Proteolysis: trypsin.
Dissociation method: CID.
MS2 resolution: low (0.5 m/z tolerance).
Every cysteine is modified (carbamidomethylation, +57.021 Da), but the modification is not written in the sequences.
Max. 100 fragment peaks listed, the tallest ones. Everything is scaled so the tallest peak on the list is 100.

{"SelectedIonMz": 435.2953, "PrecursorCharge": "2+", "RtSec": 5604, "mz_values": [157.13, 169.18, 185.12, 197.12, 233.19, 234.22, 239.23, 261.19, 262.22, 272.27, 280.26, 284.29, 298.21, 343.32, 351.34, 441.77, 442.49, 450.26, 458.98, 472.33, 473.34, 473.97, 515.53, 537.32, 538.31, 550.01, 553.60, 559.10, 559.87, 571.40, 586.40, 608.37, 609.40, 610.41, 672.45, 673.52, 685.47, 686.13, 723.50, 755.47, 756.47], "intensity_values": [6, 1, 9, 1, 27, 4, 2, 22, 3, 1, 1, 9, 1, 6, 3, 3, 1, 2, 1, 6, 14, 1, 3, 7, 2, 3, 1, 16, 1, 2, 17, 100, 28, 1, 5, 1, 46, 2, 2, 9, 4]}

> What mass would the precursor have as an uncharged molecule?
868.576 Da, i.e. (m/z − 1.00728) × 2.

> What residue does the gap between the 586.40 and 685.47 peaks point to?
The gap is 99.07, which matches valine (V), residue mass 99.07.

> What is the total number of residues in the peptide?
Residue count: 9.

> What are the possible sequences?
AIVIGVGLK
Confidence: 0.99

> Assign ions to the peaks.
  685.47 y7
  586.40 y6
  473.34 y5
  284.29 b3
  185.12 b2
  157.13 a2
  343.32 y7++
  723.50 b8

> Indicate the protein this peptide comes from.
GTPase HflX (hflX, A0A150WKL0, Bdellovibrio bacteriovorus), residues 17 to 25.